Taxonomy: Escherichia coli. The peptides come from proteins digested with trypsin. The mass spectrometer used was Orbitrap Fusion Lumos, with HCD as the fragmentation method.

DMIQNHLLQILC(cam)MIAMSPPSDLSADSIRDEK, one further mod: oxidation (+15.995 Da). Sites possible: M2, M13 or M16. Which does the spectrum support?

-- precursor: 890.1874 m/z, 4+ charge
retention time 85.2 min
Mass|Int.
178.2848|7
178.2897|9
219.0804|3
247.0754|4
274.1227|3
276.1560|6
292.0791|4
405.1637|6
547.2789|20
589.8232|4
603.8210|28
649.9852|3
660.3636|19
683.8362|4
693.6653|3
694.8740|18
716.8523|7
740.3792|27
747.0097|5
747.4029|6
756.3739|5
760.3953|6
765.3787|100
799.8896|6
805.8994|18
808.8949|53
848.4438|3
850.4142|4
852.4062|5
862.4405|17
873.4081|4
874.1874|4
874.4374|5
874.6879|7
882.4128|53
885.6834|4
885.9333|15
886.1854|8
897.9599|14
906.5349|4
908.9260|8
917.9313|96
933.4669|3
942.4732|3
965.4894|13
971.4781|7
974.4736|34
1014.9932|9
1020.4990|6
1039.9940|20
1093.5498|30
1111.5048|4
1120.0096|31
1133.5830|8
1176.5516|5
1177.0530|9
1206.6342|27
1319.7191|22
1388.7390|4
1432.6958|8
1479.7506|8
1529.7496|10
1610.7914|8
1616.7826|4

For y16^2 at 882.4128, y17^2 at 917.9313 and y18^2 at 974.4736, M16 gives a match and placement on M13 gives none. y16^2 at 882.4128, y17^2 at 917.9313 and y18^2 at 974.4736: consistent with M16, not with M2. Answer: M16 (DMIQNHLLQILC(cam)MIAM(ox)SPPSDLSADSIRDEK).

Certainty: secure, 99%
Labelled peaks: 219.08 = a2 | 247.08 = b2 | 274.12 = internal LC(cam) | 276.16 = y2 | 292.08 = internal C(cam)M | 405.16 = internal LC(cam)M | 603.82 = b10^2 | 649.99 = y18^3 | 660.36 = y5 | 693.67 = y19^3 | 716.85 = y13^2 | 740.38 = b12^2 | 747.01 = y20^3 | 747.40 = y6 | 756.37 = y14-H2O^2 | 765.38 = y14^2 | 799.89 = y15-H2O^2 | 805.90 = b13^2 | 808.89 = y15^2 | 850.41 = y16-CH4SO^2 | 852.41 = b7 | 873.41 = y16-H2O^2 | 874.19 = precursor-CH4SO^4 | 874.44 = precursor-CH4SO^4 isotope | 874.69 = precursor-CH4SO^4 2nd isotope | 882.41 = y16^2 | 885.68 = precursor-H2O^4 | 885.93 = precursor-NH3^4 | 886.19 = precursor-NH3^4 isotope | 897.96 = b15^2 | 908.93 = y17-H2O^2 | 917.93 = y17^2 | 933.47 = y8 | 942.47 = y18-CH4SO^2 | 965.49 = b8 | 971.48 = b16^2 | 974.47 = y18^2 | 1014.99 = b17^2 | 1020.50 = y9 | 1039.99 = y19^2 | 1093.55 = b9 | 1111.50 = y20-NH3^2 | 1120.01 = y20^2 | 1133.58 = y10 | 1176.55 = y21^2 | 1177.05 = y21^2 isotope | 1206.63 = b10 | 1319.72 = b11 | 1432.70 = y13 | 1479.75 = b12 | 1529.75 = y14 | 1610.79 = b13 | 1616.78 = y15